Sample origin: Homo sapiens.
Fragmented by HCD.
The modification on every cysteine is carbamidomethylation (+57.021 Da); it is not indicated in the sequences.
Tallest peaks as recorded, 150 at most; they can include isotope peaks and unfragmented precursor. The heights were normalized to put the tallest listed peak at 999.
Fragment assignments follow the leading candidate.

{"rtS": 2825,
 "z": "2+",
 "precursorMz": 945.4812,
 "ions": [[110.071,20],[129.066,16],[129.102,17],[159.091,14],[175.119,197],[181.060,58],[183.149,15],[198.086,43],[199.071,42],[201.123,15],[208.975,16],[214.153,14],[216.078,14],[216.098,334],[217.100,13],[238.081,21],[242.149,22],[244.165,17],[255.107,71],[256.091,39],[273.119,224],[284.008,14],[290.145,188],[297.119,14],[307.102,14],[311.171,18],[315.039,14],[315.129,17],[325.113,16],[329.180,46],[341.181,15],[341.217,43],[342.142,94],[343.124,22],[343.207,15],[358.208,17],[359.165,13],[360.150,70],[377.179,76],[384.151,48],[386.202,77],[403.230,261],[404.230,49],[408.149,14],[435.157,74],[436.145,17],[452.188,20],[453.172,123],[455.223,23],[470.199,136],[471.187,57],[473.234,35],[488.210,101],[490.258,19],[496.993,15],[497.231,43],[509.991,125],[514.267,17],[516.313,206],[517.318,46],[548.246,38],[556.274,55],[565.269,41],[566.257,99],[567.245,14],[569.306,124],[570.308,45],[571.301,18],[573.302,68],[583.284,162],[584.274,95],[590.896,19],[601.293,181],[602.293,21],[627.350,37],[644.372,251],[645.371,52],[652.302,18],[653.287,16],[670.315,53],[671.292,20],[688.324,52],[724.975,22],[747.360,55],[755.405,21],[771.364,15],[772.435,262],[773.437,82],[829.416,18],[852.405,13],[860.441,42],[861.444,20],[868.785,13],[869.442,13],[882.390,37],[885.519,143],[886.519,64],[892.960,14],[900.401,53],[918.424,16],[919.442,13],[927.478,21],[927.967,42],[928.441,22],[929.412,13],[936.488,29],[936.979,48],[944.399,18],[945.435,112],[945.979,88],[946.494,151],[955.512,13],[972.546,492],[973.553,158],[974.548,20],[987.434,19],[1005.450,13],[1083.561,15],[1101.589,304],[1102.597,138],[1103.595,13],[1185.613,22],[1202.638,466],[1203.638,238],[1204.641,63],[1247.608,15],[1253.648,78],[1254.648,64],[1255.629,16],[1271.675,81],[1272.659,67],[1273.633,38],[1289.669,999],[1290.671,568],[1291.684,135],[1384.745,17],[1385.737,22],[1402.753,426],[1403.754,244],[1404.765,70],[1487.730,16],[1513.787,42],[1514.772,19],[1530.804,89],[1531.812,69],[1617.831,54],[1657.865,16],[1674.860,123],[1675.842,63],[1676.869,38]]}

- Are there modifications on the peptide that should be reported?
  The answer is no.

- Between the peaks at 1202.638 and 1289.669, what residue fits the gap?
  Gap of 87.031 observed, consistent with residue mass 87.032 for serine (S).

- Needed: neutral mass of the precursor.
  The m/z less the proton mass (1.00728), all multiplied by 2, is 1888.948 Da.

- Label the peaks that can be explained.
  y1 (175.119), y2 (290.145), y3 (403.230), y4 (516.313), y5 (644.372), y6 (772.435), y7 (885.519), y8 (972.546), y9 (1101.589), y10 (1202.638), y11 (1289.669), y12 (1402.753), y13 (1530.804), y14 (1617.831), y15 (1674.860), b2 (216.098), b3 (273.119), b4 (360.150), b5 (488.210), b6 (601.293), b7 (688.324), b9 (918.424), b10 (1005.450), b14 (1487.730), y3-NH3 (386.202), y5-NH3 (627.350), y6-NH3 (755.405), y8-NH3 (955.512), y10-NH3 (1185.613), y12-H2O (1384.745), y12-NH3 (1385.737), y13-NH3 (1513.787), y15-NH3++ (829.416), y16-H2O++ (892.960), b2-H2O (198.086), b2-NH3 (199.071), b3-H2O (255.107), b3-NH3 (256.091), b4-H2O (342.142), b4-NH3 (343.124), b5-H2O (470.199), b5-NH3 (471.187), b6-H2O (583.284), b7-H2O (670.315), b8-H2O (771.364), b9-H2O (900.401), b10-H2O (987.434), a6 (573.302), int LS (201.123), int QL-CO (214.153), int QL (242.149), int SQL-H2O (311.171), int SQL (329.180), b2 M+1 (217.100), y3 M+1 (404.230), y4 M+1 (517.318), b6 M+1 (602.293), y5 M+1 (645.371), y6 M+1 (773.437), y7 M+1 (886.519), y8 M+1 (973.553), y9 M+1 (1102.597), y9 M+2 (1103.595), y10 M+1 (1203.638), y10 M+2 (1204.641), y11 M+1 (1290.671), y11 M+2 (1291.684), y12 M+1 (1403.754), y12 M+2 (1404.765), y13 M+1 (1531.812)

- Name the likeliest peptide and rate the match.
  SQGSQLSTESLQQLLDR 99%